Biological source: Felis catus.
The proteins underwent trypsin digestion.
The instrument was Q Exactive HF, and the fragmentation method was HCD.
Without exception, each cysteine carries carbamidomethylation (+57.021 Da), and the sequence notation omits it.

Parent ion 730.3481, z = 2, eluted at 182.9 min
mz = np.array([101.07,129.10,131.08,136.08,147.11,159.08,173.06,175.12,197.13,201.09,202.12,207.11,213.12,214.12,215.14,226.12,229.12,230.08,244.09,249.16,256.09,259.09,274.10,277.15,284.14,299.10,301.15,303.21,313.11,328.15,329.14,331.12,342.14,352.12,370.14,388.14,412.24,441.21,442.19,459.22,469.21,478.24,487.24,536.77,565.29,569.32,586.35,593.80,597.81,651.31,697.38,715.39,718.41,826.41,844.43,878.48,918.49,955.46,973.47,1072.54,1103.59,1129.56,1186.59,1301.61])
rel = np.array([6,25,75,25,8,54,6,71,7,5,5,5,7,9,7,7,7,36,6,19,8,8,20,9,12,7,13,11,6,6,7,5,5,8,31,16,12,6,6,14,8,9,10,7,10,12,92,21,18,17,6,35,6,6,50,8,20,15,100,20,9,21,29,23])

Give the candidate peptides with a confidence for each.
SADGGVEEEPWKR
Conf.: very strong, 99%
Runners-up: none found

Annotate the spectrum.
973.47,y7
586.35,y4
131.08,a2
175.12,y1
159.08,b2
844.43,y6
230.08,DGG internal
715.39,y5
370.14,b5-H2O
1186.59,y10
1301.61,y11
1129.56,y9
593.80,y10++
274.10,b3
1072.54,y8
651.31,y11++
388.14,b5
955.46,y7-H2O
284.14,PW internal
412.24,PWK internal
569.32,y4-NH3
303.21,y2
565.29,y9++
487.24,y7++
478.24,y7-H2O++
214.12,GGV internal
259.09,EE internal
256.09,b3-H2O
469.21,b6-H2O
229.12,VE internal
329.14,DGGV internal
536.77,y8++
173.06,DG internal
244.09,ADG internal
826.41,y6-H2O
697.38,y5-H2O
313.11,b4-H2O
331.12,b4

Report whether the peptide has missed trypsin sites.
1 missed: after K12.

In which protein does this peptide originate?
Amino acid transporter (SLC1A2, Q9BDJ1), residues 560 to 572.

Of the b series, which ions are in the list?
b2, b3, b4 and b5.

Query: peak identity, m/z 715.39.
The peak at m/z 715.39 comes from y5, that is, the last 5 residues (EPWKR), charge 1+.